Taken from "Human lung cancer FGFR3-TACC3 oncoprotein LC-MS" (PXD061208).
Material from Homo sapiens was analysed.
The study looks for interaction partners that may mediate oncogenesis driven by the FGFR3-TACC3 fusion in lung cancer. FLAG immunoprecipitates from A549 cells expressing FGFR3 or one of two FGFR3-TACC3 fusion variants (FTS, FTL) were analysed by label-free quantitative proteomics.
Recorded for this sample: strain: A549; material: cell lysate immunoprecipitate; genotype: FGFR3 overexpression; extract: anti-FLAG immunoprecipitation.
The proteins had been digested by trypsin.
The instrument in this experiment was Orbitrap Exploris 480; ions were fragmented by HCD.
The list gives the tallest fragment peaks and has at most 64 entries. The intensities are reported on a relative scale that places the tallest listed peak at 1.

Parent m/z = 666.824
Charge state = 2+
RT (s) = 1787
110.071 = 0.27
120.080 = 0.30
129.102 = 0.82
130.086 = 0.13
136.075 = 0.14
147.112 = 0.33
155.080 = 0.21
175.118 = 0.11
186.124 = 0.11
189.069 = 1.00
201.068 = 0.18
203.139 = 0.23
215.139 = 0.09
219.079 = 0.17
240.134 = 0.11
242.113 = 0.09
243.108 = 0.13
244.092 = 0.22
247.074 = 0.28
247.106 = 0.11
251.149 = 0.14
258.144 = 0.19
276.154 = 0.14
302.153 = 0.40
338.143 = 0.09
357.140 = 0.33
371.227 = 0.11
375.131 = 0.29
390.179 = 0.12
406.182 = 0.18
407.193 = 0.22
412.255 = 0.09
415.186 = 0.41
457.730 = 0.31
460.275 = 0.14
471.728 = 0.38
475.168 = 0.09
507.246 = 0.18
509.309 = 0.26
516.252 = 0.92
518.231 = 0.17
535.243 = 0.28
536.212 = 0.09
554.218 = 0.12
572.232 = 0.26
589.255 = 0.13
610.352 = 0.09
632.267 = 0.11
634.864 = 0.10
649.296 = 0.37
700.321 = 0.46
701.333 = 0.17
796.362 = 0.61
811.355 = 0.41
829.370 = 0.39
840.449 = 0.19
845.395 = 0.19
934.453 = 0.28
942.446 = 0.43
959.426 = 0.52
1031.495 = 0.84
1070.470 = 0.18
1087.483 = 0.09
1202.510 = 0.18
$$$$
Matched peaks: 203.139 = y2 +LA | 460.275 = y4 +KE | 934.453 = y9 | 1031.495 = y10 +P | 516.252 = y10^2 | 189.069 = b2 +MG | 302.153 = b3 +L | 507.246 = y10-H2O^2 | 242.113 = internal PGS | 357.140 = internal PGSD | 371.227 = internal KEL | 572.232 = internal PGSDSQ
Possible sequences:
1. MGLPGSDSQKELA 0.90
PTMs: none | Formula: C55H93N15O21S | Monoisotopic mass: 1331.6391 Da | Share of listed intensity explained: 29% | Protein match: NHS-like protein 3 (NHSL3, Q9P206) | Protein's organism: Homo sapiens | Observed mass: 1331.633 Da